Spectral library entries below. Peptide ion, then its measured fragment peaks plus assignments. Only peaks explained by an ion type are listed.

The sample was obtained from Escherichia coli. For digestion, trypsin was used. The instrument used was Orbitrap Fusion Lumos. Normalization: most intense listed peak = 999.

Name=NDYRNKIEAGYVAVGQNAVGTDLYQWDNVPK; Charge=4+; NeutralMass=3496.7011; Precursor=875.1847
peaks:
#1 129.10 (278) (y1-H2O)
#2 136.08 (660) (imm(Y))
#3 147.11 (146) (y1)
#4 159.09 (159) (imm(W))
#5 186.09 (173) (internal GQ)
#6 226.15 (111) (y2-H2O)
#7 230.08 (98) (b2)
#8 244.17 (999) (y2)
#9 285.15 (101) (internal VGQ)
#10 292.13 (215) (internal YQ)
#11 300.13 (126) (internal GQN)
#12 343.23 (112) (y3)
#13 572.30 (177) (y5)
#14 631.65 (119) (b17+++)
#15 655.33 (157) (b18+++)
#16 655.66 (213) (b18+++ M+1)
#17 662.82 (100) (b11++)
#18 712.35 (199) (b12++)
#19 747.87 (624) (b13++)
#20 758.38 (285) (y6)
#21 791.38 (100) (b6)
#22 797.40 (247) (b14++)
#23 869.42 (106) (y7-NH3)
#24 886.44 (183) (y7)
#25 889.95 (240) (b16++)
#26 946.97 (174) (b17++)
#27 982.49 (226) (b18++)
#28 1049.50 (298) (y8)
#29 1168.57 (100) (b22++)
#30 1169.07 (205) (b22++ M+1)
#31 1435.69 (230) (y12)
Posterior probability: 99%

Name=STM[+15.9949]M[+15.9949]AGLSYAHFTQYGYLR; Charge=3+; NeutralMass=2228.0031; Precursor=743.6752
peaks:
#1 136.08 (205) (imm(Y))
#2 161.09 (175) (a2)
#3 175.12 (234) (y1)
#4 189.09 (182) (b2)
#5 219.08 (113) (internal M[+15.9949]A)
#6 295.08 (260) (internal M[+15.9949]M[+15.9949])
#7 318.11 (160) (b3-H2O)
#8 336.12 (174) (b3)
#9 508.29 (171) (y4)
#10 592.80 (515) (y9++)
#11 628.31 (159) (y10++)
#12 671.35 (273) (y5)
#13 709.85 (178) (y11++)
#14 722.34 (104) (p-CH4SO+++)
#15 753.36 (458) (y12++)
#16 799.41 (274) (y6)
#17 809.90 (185) (y13++)
#18 838.41 (910) (y14++)
#19 873.93 (902) (y15++)
#20 900.46 (974) (y7)
#21 915.45 (287) (y16-CH4SO++)
#22 947.45 (281) (y16++)
#23 947.95 (507) (y16++ M+1)
#24 1047.53 (999) (y8)
#25 1184.58 (617) (y9)
#26 1255.62 (322) (y10)
#27 1505.72 (148) (y12)
Posterior probability: 99%

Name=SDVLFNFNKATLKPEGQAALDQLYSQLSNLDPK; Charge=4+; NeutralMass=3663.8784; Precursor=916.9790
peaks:
#1 129.10 (115) (y1-H2O)
#2 136.08 (310) (imm(Y))
#3 216.10 (104) (internal SQ)
#4 226.15 (95) (y2-H2O)
#5 244.09 (123) (internal DQ)
#6 244.17 (999) (y2)
#7 302.13 (319) (b3)
#8 357.18 (88) (internal LDQ)
#9 359.19 (106) (y3)
#10 412.18 (72) (internal PEGQ)
#11 415.22 (179) (b4)
#12 554.26 (70) (internal PEGQAA)
#13 562.29 (67) (b5)
#14 586.32 (112) (y5)
#15 673.35 (336) (y6)
#16 786.44 (252) (y7)
#17 834.44 (64) (b23+++)
#18 914.49 (108) (y8)
#19 945.49 (118) (b17++)
#20 981.01 (88) (b18++)
#21 981.51 (153) (b18++ M+1)
#22 1001.53 (373) (y9)
#23 1016.53 (297) (b19++)
#24 1073.07 (84) (b20++)
#25 1130.59 (211) (b21++)
#26 1131.08 (347) (b21++ M+1)
#27 1136.58 (76) (b10)
#28 1164.59 (360) (y10)
#29 1194.61 (273) (b22++)
#30 1251.15 (135) (b23++)
#31 1350.71 (139) (b12)
#32 1478.80 (71) (b13)
Posterior probability: 99%